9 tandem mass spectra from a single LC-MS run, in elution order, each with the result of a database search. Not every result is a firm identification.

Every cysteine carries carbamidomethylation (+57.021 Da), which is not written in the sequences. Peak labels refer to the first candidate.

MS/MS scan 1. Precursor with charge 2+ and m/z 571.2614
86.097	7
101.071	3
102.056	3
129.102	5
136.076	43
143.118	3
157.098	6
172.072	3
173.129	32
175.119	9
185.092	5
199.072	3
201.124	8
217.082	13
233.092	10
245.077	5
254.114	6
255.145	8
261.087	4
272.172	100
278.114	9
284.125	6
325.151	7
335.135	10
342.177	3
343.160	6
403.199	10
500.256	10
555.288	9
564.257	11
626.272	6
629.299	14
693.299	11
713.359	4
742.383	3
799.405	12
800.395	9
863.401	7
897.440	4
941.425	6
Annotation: y1 (175.119); y2 (272.172); y5 (555.288); y7 (713.359); y8 (800.395); y9 (897.440); b2 (245.077); y2-NH3 (255.145); a2 (217.082); PAD internal (284.125); PSSA internal (343.160); immonium E (102.056)
Ranked matches: {"DEPSSAPADPR": "good, 95%"}
Probably co-isolated: YNGLEGQM(ox)GR [z=2] - b2 (278.114); b3 (335.135); y5 (564.257); y6 (693.299); y8 (863.401)

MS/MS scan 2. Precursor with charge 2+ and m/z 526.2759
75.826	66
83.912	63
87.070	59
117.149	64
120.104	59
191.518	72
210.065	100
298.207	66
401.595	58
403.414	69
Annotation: nothing assigned
Ranked matches: unassigned

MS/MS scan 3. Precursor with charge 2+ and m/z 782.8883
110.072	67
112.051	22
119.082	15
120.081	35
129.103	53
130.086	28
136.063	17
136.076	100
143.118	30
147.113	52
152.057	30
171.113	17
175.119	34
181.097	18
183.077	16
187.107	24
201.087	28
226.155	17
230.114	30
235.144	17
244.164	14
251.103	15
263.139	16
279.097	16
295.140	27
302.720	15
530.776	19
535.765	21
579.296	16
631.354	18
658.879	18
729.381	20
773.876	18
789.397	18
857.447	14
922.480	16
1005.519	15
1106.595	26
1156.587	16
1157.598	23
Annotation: y1 (175.119); y5 (631.354); y9 (1106.595); b2 (201.087); b2-H2O (183.077); precursor-H2O++ (773.876); immonium Y (136.076)
Ranked matches: {"(ac)-SAEEPKSYPVPYR": "speculative, 30%"}

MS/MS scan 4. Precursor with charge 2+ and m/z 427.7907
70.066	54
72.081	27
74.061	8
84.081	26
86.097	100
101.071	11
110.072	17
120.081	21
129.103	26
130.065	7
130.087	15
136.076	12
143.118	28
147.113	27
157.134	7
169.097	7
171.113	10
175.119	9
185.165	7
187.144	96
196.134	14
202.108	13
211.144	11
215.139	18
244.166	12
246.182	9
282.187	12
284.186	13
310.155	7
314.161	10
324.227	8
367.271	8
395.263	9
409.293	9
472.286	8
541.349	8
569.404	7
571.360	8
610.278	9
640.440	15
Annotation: y1 (147.113); y2 (246.182); y5 (569.404); y6 (640.440); b2 (215.139); y1-H2O (129.103); y1-NH3 (130.087); a1 (74.061); a2 (187.144); AP internal (169.097); PL internal (211.144); PLI internal (324.227); IAPL internal (395.263); immonium P (70.066); immonium V (72.081); immonium K-NH3 (84.081); immonium L/I (86.097)
Ranked matches: {"TIAPLIVK": "fair, 65%"}

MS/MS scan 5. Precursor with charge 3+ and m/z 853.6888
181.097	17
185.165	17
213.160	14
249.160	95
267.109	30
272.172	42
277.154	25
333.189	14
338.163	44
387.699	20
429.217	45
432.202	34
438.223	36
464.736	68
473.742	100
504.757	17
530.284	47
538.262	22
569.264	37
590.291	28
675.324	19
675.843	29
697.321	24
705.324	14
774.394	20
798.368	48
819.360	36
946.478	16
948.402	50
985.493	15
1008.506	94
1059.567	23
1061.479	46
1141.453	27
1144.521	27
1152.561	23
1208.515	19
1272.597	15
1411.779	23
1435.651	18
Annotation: nothing assigned
Ranked matches: no reliable match

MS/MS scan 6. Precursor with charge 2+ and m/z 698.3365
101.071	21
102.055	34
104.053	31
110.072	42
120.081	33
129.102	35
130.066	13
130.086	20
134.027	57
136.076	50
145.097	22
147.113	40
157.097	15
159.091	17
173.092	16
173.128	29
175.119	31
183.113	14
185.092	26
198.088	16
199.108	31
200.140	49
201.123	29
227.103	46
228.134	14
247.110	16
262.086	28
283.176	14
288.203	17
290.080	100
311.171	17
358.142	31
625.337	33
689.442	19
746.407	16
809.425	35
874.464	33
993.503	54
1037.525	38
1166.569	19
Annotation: nothing assigned
Ranked matches: no confident match

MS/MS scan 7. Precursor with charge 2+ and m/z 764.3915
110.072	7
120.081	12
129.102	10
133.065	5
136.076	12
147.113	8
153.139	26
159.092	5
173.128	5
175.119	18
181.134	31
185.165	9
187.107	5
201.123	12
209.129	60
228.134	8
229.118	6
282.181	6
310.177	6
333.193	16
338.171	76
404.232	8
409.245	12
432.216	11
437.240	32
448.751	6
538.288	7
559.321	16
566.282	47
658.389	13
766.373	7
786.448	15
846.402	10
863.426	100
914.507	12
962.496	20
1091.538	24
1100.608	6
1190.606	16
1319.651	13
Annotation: nothing assigned
Ranked matches: unidentified

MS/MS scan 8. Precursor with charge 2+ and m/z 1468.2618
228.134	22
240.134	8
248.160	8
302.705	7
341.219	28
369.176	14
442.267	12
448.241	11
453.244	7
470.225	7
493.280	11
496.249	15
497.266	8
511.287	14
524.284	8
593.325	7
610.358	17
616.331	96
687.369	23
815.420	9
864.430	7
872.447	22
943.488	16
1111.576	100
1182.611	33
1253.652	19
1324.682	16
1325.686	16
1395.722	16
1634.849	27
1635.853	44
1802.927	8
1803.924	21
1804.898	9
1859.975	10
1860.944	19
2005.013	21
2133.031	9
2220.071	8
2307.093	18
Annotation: nothing assigned
Ranked matches: not identified
Some peaks fit a peptide that may have been co-isolated: NLITSVSSGAGSGPAPAAAAAAPAAGGAAPAAETK [z=2] - b2 (228.134); y2 (248.160); b3 (341.219); b4 (442.267); y4 (448.241); y6 (616.331); y7 (687.369); y9 (815.420); y10 (872.447); y11 (943.488); y13 (1111.576); y14 (1182.611); y15 (1253.652); y16 (1324.682); y17 (1395.722); y20 (1634.849)

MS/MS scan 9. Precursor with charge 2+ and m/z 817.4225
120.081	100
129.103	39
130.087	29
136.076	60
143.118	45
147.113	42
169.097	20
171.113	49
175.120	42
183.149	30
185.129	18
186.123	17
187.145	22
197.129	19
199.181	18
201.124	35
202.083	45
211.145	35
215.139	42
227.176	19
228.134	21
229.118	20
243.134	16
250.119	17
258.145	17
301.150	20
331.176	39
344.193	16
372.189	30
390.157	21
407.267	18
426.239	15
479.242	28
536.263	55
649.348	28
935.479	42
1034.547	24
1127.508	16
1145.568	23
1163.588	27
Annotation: nothing assigned
Ranked matches: none found

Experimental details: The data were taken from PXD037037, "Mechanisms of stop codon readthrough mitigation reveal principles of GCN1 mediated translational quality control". Organisms in this study: Caenorhabditis elegans and Homo sapiens. Peptides were produced with trypsin as the protease. The mass spectrometer used was Q Exactive HF, with HCD as the fragmentation method.